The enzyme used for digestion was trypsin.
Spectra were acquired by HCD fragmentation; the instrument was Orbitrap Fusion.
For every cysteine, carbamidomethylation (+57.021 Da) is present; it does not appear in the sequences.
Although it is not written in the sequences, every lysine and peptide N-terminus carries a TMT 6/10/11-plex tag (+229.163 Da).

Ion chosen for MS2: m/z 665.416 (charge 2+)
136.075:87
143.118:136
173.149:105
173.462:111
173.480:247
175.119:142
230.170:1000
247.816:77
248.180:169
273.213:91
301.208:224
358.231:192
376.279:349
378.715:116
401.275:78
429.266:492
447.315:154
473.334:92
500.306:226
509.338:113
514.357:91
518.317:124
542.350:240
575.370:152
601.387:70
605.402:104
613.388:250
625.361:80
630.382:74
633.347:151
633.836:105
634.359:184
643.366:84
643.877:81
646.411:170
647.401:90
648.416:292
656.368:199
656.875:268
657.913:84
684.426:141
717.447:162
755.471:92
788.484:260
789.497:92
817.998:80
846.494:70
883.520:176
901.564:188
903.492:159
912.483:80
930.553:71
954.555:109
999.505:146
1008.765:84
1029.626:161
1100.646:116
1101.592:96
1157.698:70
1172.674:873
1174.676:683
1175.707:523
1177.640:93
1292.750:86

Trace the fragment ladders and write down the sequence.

The 2+ precursor ion, m/z 665.416, has neutral mass 1328.817 Da.

y series, C-terminal end first, starting from the mass of water plus a proton (19.018):
y1 376.279: +357.261 = K(+229.16)
y2 447.315: +71.036 = A
y3 575.370: +128.055 = Q
y4 646.411: +71.041 = A
y5 717.447: +71.036 = A
y6 788.484: +71.037 = A
y7 901.564: +113.080 = L/I
y8 1029.626: +128.062 = Q
End of the y ladder to MH+: 300.20 = A with the terminal +229.16

b ladder (N-terminus first), start = proton (1.007):
b1 301.208: +300.201 = A with the terminal +229.16
b2 429.266: +128.058 = Q
b3 542.350: +113.084 = L/I
b4 613.388: +71.038 = A
b5 684.426: +71.038 = A
b7 883.520: +199.094 = maybe A + Q; order not shown
b8 954.555: +71.035 = A
Interval from the last b ion to the full peptide (MH+ less H2O): 357.26 = K(+229.16)

AQLAAAQAK matches; calculated mass 1328.818 Da. The ladders do not distinguish L from I.

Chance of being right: 0.99
Interpreted peaks:
ion	m/z
y1	376.279
y2	447.315
y3	575.370
y4	646.411
y5	717.447
y6	788.484
y7	901.564
y8	1029.626
b1	301.208
b2	429.266
b3	542.350
b4	613.388
b5	684.426
b7	883.520
b8	954.555
a1	273.213
a2	401.275
a3	514.357
whole tag	230.170